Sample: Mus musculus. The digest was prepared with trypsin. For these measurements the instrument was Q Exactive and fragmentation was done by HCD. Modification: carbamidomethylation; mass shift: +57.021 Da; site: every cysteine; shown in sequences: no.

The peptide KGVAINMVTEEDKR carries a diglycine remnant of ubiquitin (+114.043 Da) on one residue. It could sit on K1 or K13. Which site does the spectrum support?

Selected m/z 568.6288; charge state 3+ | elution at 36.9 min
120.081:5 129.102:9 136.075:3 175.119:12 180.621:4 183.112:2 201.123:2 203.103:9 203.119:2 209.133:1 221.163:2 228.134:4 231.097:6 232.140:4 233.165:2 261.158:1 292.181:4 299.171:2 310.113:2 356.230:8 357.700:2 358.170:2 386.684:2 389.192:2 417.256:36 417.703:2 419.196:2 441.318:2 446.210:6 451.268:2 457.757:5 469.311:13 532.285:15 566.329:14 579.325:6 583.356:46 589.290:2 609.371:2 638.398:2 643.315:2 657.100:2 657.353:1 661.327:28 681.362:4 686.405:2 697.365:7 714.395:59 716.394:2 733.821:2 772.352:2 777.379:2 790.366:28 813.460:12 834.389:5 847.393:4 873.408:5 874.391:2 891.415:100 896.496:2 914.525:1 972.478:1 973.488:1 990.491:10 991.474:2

The signal assigned to y2 at 417.256, b7 at 714.395 and y6 at 891.415 is compatible with K13 and not with K1. The modified site is K13, giving KGVAINMVTEEDK[GG]R.

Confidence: almost certain
Fragment assignments:
| m/z | ion |
|---|---|
| 175.119 | y1 |
| 417.256 | y2 |
| 209.133 | y2²⁺ |
| 532.285 | y3 |
| 661.327 | y4 |
| 790.366 | y5 |
| 891.415 | y6 |
| 446.210 | y6²⁺ |
| 990.491 | y7 |
| 356.230 | b4 |
| 469.311 | b5 |
| 583.356 | b6 |
| 292.181 | b6²⁺ |
| 714.395 | b7 |
| 357.700 | b7²⁺ |
| 813.460 | b8 |
| 914.525 | b9 |
| 457.757 | b9²⁺ |
| 643.315 | y4-H2O |
| 772.352 | y5-H2O |
| 386.684 | y5-H2O²⁺ |
| 873.408 | y6-H2O |
| 874.391 | y6-NH3 |
| 972.478 | y7-H2O |
| 566.329 | b6-NH3 |
| 697.365 | b7-NH3 |
| 896.496 | b9-H2O |
| 441.318 | a5 |
| 686.405 | a7 |
| 183.112 | internal-VT-H2O |
| 201.123 | internal-VT |
| 203.103 | internal-TE-CO |
| 228.134 | internal-IN |
| 231.097 | internal-TE |
| 299.171 | internal-AIN |
| 358.170 | internal-DK[GG] |
| 973.488 | y7-H2O 13C |